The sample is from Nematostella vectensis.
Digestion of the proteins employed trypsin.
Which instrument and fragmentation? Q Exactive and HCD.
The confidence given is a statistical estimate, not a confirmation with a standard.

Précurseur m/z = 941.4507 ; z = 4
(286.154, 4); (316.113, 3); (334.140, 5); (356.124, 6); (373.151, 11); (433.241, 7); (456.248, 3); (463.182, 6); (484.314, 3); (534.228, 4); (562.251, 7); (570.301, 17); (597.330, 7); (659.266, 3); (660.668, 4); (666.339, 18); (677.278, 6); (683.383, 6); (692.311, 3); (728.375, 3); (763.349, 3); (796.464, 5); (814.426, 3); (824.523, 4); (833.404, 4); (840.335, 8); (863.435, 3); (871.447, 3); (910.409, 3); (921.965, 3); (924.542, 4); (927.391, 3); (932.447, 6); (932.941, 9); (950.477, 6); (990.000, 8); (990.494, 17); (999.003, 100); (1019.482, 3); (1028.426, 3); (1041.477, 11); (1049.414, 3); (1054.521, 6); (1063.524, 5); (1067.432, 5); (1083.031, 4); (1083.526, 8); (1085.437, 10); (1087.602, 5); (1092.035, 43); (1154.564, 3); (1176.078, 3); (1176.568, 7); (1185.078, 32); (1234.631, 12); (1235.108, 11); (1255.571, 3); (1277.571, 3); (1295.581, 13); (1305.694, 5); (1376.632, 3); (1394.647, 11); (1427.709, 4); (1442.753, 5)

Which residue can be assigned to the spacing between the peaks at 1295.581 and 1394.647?
A difference of 99.066 is observed; it matches valine (V), residue mass 99.068.

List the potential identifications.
{"FGEEVDYSTGPIVWGEPGTNGQHAFYQLIHQGTK": "secure"}

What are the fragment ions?
y4 = 433.241, y5 +H = 570.301, y6 +I = 683.383, y7 +L = 796.464, y11 = 1305.694, y12 +H = 1442.753, y14++ +GQ = 814.426, y15++ +N = 871.447, y16++ +T = 921.965, y17++ +G = 950.477, y18++ +P = 999.003, y18+++ = 666.339, y19++ +E = 1063.524, y20++ +G = 1092.035, y21++ +W = 1185.078, b3 +FGE = 334.140, b4 +E = 463.182, b5 +V = 562.251, b6 +D = 677.278, b7 +Y = 840.335, b9 +ST = 1028.426, b10 +G = 1085.437, b12 +PI = 1295.581, b13 +V = 1394.647, y18-H2O++ = 990.000, y18-NH3++ = 990.494, y19-H2O++ = 1054.521, y20-H2O++ = 1083.031, y20-NH3++ = 1083.526, y21-H2O++ = 1176.078, y21-NH3++ = 1176.568, b6-H2O = 659.266, b10-H2O = 1067.432, b12-H2O = 1277.571, b13-H2O = 1376.632, internal-VW = 286.154, internal-GEE = 316.113, internal-WGE = 373.151

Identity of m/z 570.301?
You are looking at y5 at m/z 570.301, which corresponds to the last 5 residues (HQGTK), charge 1+.

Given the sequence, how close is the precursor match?
Since the calculated m/z is 941.4510, the error works out to -0.4 ppm.

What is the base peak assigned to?
m/z 999.003, ion y18++, the last 18 residues (PGTNGQHAFYQLIHQGTK), charge 2+.

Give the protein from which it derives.
Glucose-6-phosphate isomerase (NEMVEDRAFT_v1g189712, A7SGU1), residues 369 to 402.